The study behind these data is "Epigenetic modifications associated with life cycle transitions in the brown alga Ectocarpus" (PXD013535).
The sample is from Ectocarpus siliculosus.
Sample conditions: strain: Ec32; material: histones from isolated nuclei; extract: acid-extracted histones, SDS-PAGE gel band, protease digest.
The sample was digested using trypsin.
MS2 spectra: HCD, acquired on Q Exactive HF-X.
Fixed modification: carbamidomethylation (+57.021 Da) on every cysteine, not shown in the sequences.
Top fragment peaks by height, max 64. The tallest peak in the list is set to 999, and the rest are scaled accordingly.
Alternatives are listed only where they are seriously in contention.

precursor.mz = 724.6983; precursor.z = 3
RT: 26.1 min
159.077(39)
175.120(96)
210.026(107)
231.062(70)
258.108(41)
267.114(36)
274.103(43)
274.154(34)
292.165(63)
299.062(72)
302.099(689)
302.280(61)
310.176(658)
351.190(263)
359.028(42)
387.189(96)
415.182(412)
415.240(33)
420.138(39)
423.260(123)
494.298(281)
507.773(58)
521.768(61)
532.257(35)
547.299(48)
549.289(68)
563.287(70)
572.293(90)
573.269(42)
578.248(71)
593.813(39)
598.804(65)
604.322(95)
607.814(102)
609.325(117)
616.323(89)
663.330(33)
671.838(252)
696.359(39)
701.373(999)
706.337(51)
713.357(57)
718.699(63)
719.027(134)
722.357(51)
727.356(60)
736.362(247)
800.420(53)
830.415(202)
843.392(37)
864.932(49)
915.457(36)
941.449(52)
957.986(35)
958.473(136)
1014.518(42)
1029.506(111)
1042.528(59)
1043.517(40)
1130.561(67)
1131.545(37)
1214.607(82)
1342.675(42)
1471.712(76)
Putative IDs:
* SGGGGKEAK[+14.0157]GAGATAQEPGPFQR, probability 98%
PTMs: methylation on K9
Error: +0.5 ppm
Intensity explained: 50%
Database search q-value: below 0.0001
From protein: PDZ domain-containing protein (Esi_0180_0031, D7FNU4)
Location: 72-94
Neutral mass: 2171.073 Da
Order not shown by the fragments: S1-G2, G3-K6, A8-A13, P20-Q22
Ion assignments:
159.077(39) <unknown>
175.120(96) <y1>
210.026(107) <unknown>
231.062(70) <unknown>
258.108(41) <int. QE>
267.114(36) <unknown>
274.103(43) <unknown>
274.154(34) <y4^2>
292.165(63) <unknown>
299.062(72) <unknown>
302.099(689) <unknown>
302.280(61) <unknown>
310.176(658) <unknown>
351.190(263) <y6^2>
359.028(42) <unknown>
387.189(96) <unknown>
415.182(412) <unknown>
415.240(33) <unknown>
420.138(39) <unknown>
423.260(123) <unknown>
494.298(281) <unknown>
507.773(58) <unknown>
521.768(61) <b13^2>
532.257(35) <unknown>
547.299(48) <y4>
549.289(68) <unknown>
563.287(70) <b14-18^2>
572.293(90) <b14^2>
573.269(42) <b7>
578.248(71) <unknown>
593.813(39) <unknown>
598.804(65) <b15-18^2>
604.322(95) <y5>
607.814(102) <b15^2>
609.325(117) <unknown>
616.323(89) <unknown>
663.330(33) <b16-17^2>
671.838(252) <b16^2>
696.359(39) <unknown>
701.373(999) <y6>
706.337(51) <unknown>
713.357(57) <unknown>
718.699(63) <precursor-18^3>
719.027(134) <precursor-17^3>
722.357(51) <unknown>
727.356(60) <b17-18^2>
736.362(247) <b17^2>
800.420(53) <y16^2>
830.415(202) <y7>
843.392(37) <unknown>
864.932(49) <y17^2>
915.457(36) <unknown>
941.449(52) <y8-17>
957.986(35) <unknown>
958.473(136) <y8>
1014.518(42) <y21^2>
1029.506(111) <y9>
1042.528(59) <b13>
1043.517(40) <unknown>
1130.561(67) <y10>
1131.545(37) <unknown>
1214.607(82) <b15>
1342.675(42) <b16>
1471.712(76) <b17>